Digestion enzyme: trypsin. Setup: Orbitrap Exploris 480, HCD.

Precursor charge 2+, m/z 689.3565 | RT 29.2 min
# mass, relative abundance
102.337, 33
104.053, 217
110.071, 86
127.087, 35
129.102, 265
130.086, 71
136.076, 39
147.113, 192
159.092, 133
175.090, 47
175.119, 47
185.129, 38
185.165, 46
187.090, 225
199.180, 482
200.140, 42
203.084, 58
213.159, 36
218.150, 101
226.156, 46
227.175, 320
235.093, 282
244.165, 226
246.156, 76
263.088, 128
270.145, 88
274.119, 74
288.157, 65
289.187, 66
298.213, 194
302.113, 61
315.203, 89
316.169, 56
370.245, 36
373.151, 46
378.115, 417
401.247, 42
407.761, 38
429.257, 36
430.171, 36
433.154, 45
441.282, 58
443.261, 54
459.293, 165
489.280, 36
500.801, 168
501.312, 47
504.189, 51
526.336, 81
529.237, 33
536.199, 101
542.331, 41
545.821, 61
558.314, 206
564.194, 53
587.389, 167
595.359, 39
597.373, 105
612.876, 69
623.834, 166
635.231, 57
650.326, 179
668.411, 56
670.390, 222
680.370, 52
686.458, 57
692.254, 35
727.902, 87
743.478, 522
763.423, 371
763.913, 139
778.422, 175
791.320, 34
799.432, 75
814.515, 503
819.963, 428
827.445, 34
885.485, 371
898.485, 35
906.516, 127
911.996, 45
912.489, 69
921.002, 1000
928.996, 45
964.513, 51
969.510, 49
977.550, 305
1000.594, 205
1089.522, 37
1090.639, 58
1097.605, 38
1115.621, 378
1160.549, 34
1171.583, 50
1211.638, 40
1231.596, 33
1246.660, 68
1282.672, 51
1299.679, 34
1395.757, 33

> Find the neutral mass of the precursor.
1376.698 Da, found by subtracting 1.00728 from the m/z and multiplying the difference by 2.

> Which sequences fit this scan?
{"MMDWAGVKGLAAK": "high, 99%"}

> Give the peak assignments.
104.053 imm. M | 129.102 y1-18 | 130.086 y1-17 | 147.113 y1 | 159.092 imm. W | 200.140 y2-18 | 218.150 y2 | 235.093 a2 | 263.088 b2 | 289.187 y3 | 370.245 int. KGLA | 373.151 int. DWA | 378.115 b3 | 407.761 y9(2+) | 430.171 int. DWAG | 433.154 int. MDW | 459.293 y5 | 500.801 y10(2+) | 504.189 int. MDWA | 536.199 a4 | 558.314 y11(2+) | 564.194 b4 | 587.389 y6 | 623.834 y12(2+) | 635.231 b5 | 686.458 y7 | 692.254 b6 | 743.478 y8 | 791.320 b7 | 814.515 y9 | 1000.594 y10 | 1089.522 b10 | 1097.605 y11-18 | 1115.621 y11 | 1160.549 b11 | 1231.596 b12 | 1246.660 y12
Apparently also in the isolation window: LLAMLADDRLGVEKVQAPK (3+), giving 227.175 b2 | 244.165 y2 | 298.213 b3 | 315.203 y3 | 443.261 y4 | 542.331 y5